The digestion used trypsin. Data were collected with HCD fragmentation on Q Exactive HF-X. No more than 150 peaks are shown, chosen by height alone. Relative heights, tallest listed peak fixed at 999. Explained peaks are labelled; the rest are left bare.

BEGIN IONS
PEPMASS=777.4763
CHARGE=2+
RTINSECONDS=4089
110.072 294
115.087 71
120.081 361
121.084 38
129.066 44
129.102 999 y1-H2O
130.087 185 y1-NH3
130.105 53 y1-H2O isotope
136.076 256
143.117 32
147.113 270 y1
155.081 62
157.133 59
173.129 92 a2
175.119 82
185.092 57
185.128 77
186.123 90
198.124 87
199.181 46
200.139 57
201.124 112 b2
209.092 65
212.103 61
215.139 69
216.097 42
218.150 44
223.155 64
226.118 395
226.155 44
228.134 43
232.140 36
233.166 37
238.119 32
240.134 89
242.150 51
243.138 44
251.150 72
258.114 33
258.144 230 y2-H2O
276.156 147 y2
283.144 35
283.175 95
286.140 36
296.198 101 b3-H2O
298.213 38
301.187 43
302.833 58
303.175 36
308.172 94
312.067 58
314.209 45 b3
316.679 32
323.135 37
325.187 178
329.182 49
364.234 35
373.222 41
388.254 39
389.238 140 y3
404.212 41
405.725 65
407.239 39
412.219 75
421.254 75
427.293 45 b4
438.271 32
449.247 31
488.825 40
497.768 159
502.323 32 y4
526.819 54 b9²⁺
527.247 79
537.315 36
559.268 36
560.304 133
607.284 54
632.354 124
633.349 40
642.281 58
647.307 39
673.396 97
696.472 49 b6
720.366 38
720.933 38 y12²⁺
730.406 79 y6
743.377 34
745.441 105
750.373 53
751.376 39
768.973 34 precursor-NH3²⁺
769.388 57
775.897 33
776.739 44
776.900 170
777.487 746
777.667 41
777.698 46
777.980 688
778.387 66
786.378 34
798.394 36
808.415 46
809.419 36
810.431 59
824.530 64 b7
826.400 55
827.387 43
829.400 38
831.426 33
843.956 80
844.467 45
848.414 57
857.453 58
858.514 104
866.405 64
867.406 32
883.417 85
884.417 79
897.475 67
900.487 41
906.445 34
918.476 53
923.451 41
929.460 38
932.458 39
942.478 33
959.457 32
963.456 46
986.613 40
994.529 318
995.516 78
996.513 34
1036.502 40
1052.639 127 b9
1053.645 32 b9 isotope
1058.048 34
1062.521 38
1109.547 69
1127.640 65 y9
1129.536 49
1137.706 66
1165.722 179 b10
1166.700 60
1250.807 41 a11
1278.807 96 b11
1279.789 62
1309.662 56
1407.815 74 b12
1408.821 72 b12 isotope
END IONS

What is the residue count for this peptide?
13 residues long.

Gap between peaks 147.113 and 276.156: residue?
The interval measures 129.043 and matches glutamate (E), residue mass 129.043.

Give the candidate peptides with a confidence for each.
LSLILRQPMILEK (confidence 99%)

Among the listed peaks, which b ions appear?
b2, b3, b4, b6, b7, b9, b10, b11 and b12.

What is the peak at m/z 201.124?
Ion b2 is the peak at m/z 201.124: the first 2 residues (LS), charge 1+.

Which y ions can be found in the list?
y1, y2, y3, y4, y6, y9 and y12.

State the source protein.
Elongation factor Tu, mitochondrial (Tufm, Q8BFR5), residues 406 to 418.